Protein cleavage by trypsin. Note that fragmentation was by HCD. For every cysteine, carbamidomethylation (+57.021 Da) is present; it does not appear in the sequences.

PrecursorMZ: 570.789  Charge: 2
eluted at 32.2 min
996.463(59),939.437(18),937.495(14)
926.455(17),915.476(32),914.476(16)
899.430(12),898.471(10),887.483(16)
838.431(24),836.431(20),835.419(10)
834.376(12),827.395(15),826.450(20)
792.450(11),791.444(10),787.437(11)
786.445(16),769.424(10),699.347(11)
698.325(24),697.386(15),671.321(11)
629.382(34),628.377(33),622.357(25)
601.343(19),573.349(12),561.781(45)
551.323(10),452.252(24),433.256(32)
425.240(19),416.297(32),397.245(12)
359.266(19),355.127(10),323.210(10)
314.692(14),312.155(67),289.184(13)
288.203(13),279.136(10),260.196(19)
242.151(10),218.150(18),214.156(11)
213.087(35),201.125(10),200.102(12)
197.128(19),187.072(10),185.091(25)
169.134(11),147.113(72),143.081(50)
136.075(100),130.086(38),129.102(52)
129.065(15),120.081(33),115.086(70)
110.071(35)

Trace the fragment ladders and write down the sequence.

Precursor at m/z 570.789 and 2+, hence neutral mass 1139.563 Da.

Beginning at water plus a proton (19.018), read the y ions from the C-terminus:
y1 147.113: +128.095 = K
y2 218.150: +71.037 = A
y3 289.184: +71.034 = A
y4 452.252: +163.068 = Y
y5 551.323: +99.071 = V
y6 622.357: +71.034 = A
y7 769.424: +147.067 = F
y8 826.450: +57.026 = G
MH+ minus the last y ion: 314.12 = a gap consistent with Q + W

What the steps support is <gap 314.12>GFAVYAAK; they leave the rest open.

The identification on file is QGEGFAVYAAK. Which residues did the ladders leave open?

314.12 Da is QGE, whose residues add up to 314.123.
Its calculated mass is 1139.561 Da, and the precursor gives 1139.563.

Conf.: 0.99
Peak labels: imm. F = 120.081; y1-H2O = 129.102; y1-NH3 = 130.086; imm. Y = 136.075; y1 = 147.113; y2-NH3 = 201.125; y2 = 218.150; y3 = 289.184; b4-NH3 = 355.127; y4 = 452.252; y5 = 551.323; precursor-H2O^2 = 561.781; y6 = 622.357; b7-H2O = 671.321; y7 = 769.424; y8 = 826.450; b8-H2O = 834.376